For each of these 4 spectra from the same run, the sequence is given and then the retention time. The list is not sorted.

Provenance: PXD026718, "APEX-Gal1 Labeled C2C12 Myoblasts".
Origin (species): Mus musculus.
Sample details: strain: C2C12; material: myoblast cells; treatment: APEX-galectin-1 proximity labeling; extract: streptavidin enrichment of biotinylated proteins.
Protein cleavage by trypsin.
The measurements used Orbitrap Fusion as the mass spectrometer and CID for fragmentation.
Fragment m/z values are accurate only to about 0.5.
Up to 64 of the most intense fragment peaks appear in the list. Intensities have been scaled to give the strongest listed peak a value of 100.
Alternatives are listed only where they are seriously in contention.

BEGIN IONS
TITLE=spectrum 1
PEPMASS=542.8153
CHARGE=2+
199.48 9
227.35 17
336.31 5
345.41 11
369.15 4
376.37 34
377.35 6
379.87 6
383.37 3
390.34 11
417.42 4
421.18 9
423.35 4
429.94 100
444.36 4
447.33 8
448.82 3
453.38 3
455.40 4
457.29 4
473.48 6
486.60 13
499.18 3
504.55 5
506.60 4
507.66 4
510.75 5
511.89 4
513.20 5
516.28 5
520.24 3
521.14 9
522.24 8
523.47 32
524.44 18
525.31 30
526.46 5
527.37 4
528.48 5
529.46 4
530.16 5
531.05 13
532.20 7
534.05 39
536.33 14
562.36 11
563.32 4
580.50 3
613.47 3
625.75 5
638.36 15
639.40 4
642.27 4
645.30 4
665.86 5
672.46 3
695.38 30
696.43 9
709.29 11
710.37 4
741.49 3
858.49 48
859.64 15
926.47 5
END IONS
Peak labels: 429.94: y5^2, 858.49: y5, 534.05: prec-H2O^2, 376.37: y1, 523.47: y2, 695.38: y4, 227.35: b2, 859.64: y5 isotope, 638.36: y3, 486.60: y6^2, 562.36: b5, 709.29: b6, 390.34: b3, 696.43: y4 isotope, 447.33: b4, 377.35: y1 isotope, 710.37: b6 isotope, 563.32: b5 isotope, 639.40: y3 isotope
Best hit: ILYGDFK[TMT6plex]
Est. probability: 0.99
tR = 102.3 min

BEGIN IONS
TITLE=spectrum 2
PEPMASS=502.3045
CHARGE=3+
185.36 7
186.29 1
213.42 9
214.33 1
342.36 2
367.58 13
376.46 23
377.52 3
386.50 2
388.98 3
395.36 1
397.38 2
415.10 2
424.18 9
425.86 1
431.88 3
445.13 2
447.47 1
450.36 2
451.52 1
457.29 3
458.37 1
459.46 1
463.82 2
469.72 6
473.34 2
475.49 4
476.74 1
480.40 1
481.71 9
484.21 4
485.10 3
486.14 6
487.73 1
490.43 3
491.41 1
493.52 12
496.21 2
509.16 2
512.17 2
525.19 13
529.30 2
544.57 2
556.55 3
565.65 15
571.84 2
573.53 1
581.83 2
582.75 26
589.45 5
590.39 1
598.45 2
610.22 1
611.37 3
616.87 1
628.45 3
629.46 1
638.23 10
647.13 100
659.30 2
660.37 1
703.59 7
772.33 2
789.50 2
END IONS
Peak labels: 647.13: y7^2, 582.75: y6^2, 376.46: y1, 565.65: b8^2, 367.58: y2^2, 525.19: y5^2, 638.23: y7-H2O^2, 481.71: y4^2, 424.18: y3^2, 213.42: b2, 185.36: a2, 703.59: y8^2, 377.52: y1 isotope, 457.29: b4, 342.36: b3, 458.37: b4 isotope
Best hit: VLEDSDLK[TMT6plex]K[TMT6plex]
Est. probability: 0.99
tR = 76.3 min

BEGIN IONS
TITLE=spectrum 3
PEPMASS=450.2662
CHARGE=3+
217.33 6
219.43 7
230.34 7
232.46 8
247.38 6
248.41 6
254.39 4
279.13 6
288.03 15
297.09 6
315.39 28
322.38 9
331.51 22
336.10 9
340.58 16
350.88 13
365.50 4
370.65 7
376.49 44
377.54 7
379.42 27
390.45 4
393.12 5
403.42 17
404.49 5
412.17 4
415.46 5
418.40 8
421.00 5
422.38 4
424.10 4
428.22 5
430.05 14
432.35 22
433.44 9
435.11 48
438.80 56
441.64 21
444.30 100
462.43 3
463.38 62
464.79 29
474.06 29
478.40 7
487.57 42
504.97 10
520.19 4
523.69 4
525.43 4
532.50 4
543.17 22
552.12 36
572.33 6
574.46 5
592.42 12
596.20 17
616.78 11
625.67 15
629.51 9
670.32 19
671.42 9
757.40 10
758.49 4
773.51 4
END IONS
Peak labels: 463.38: y2, 376.49: y1, 487.57: b9^2, 552.12: y8^2, 474.06: y7^2, 379.42: b7^2, 670.32: b6, 403.42: b3, 625.67: y9^2, 592.42: y3, 757.40: b7, 671.42: b6 isotope, 336.10: b6^2, 377.54: y1 isotope, 404.49: b3 isotope, 574.46: y3-H2O, 758.49: b7 isotope
Best hit: VFRPGLSESK[TMT6plex]
Est. probability: 0.95
tR = 66.4 min

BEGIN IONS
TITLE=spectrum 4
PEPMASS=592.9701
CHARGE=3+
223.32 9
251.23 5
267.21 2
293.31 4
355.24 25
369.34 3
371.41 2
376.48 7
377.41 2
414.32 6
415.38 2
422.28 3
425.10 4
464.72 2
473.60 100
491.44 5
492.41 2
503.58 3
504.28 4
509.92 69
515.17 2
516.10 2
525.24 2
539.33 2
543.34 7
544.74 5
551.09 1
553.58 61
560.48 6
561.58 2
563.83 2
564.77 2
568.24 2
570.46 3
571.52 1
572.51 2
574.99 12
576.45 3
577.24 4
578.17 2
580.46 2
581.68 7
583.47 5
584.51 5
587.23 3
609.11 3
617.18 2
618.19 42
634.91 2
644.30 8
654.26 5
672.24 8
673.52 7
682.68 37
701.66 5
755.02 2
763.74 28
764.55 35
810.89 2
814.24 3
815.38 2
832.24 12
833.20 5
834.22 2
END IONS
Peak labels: 473.60: y4^2, 509.92: y8^3, 553.58: y5^2, 618.19: y6^2, 682.68: y7^2, 763.74: y8^2, 832.24: b6, 223.32: a2, 672.24: b5, 376.48: y1, 543.34: b4, 414.32: b3, 251.23: b2, 491.44: y2, 833.20: b6 isotope, 377.41: y1 isotope, 492.41: y2 isotope, 415.38: b3 isotope
Best hit: SYYEEC[Carbamidomethyl]PK[TMT6plex]DK[TMT6plex]
Est. probability: 0.99
tR = 66.0 min